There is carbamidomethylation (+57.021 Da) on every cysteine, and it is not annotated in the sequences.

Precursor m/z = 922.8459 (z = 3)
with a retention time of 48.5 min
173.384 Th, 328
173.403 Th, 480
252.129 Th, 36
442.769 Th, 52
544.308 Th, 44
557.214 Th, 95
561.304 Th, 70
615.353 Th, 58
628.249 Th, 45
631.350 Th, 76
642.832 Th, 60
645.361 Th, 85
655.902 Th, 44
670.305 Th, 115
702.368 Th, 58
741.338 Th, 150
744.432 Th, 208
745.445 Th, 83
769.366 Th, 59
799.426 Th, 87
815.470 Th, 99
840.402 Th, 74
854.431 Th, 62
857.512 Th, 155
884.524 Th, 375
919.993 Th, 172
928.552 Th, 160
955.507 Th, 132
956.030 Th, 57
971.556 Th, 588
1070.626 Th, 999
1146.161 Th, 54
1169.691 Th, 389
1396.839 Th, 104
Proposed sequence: ILSPYAVLAPNCANLVVSPLIGLESR
Est. probability: 90%
PTMs: only the fixed ones
Formula: C125H208N32O36S
Theoretical neutral mass: 2765.5150 Da
Mass error: +0.3 ppm
Intensity explained: 66%
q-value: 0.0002
Protein match: Uncharacterized protein (FEAC_18150, A0A0D8FT46)
Location: 224-249
Taxon: Ferrimicrobium acidiphilum
Neutral mass: 2765.516 Da
Labelled peaks:
173.384 Th, 328 unknown
173.403 Th, 480 unknown
252.129 Th, 36 unknown
442.769 Th, 52 y8^2
544.308 Th, 44 unknown
557.214 Th, 95 internal-PNCAN
561.304 Th, 70 y5
615.353 Th, 58 internal-PYAVLA
628.249 Th, 45 unknown
631.350 Th, 76 unknown
642.832 Th, 60 unknown
645.361 Th, 85 b6
655.902 Th, 44 unknown
670.305 Th, 115 internal-PNCANL
702.368 Th, 58 unknown
741.338 Th, 150 unknown
744.432 Th, 208 b7
745.445 Th, 83 unknown
769.366 Th, 59 unknown
799.426 Th, 87 unknown
815.470 Th, 99 unknown
840.402 Th, 74 unknown
854.431 Th, 62 unknown
857.512 Th, 155 b8
884.524 Th, 375 y8
919.993 Th, 172 y17^2
928.552 Th, 160 b9
955.507 Th, 132 y18^2
956.030 Th, 57 unknown
971.556 Th, 588 y9
1070.626 Th, 999 y10
1146.161 Th, 54 unknown
1169.691 Th, 389 y11
1396.839 Th, 104 y13

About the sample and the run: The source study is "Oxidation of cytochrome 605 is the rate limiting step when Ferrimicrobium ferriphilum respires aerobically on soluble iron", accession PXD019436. In terms of species, the sample is from Ferrimicrobium acidiphilum DSM 19497. Conditions of this sample: run type: fraction series; strain: DSM 19497; material: cells; fraction: basic reverse phase fraction 07. Digest: trypsin. The instrument in this experiment was Orbitrap Fusion; ions were fragmented by HCD.